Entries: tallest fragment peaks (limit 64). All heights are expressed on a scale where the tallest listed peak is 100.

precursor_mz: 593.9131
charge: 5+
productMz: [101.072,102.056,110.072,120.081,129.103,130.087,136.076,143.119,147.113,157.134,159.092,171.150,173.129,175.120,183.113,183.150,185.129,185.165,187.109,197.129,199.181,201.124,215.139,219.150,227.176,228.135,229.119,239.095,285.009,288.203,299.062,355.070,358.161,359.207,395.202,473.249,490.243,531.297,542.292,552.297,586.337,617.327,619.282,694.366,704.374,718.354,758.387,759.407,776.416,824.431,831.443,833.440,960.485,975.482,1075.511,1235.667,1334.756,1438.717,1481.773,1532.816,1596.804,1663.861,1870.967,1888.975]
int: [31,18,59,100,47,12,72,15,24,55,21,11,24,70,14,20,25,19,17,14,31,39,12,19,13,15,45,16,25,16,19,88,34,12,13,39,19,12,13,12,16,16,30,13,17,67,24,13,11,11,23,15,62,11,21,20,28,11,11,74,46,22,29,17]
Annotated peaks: {"101.072": "immonium Q", "110.072": "immonium H", "136.076": "immonium Y", "157.134": "a2", "175.120": "y1", "185.129": "b2", "359.207": "y3", "473.249": "y4", "586.337": "y5", "776.416": "b14 2+", "824.431": "b15-NH3 2+", "1438.717": "b13", "1870.967": "b17-H2O", "1888.975": "b17"}
Best hit: LAALHHNHDQSTIILHSIYSQLNSPR (fairly confident, 90%)
Chemical formula: C130H205N41O39
Calculated mass: 2964.5318 Da
Share of listed intensity explained: 26%
Backbone bonds with an ion: 8 of 25
Protein match: CS domain-containing protein (Tb11.01.3290, Q383D2)
Organism: Trypanosoma brucei
Neutral mass: 2964.529 Da
Residues whose order the peaks leave open: L1-A2, A3-I13, L15-S17, I18-Q21, S24-P25

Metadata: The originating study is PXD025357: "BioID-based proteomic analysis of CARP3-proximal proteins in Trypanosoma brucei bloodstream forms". This one is from Trypanosoma brucei. Sample details: material: cells; time: bloodstream form. Proteolysis: trypsin. Which instrument? Q Exactive. These are deconvoluted peaks, so an ion of higher charge, the precursor included, can appear at its 1+ m/z.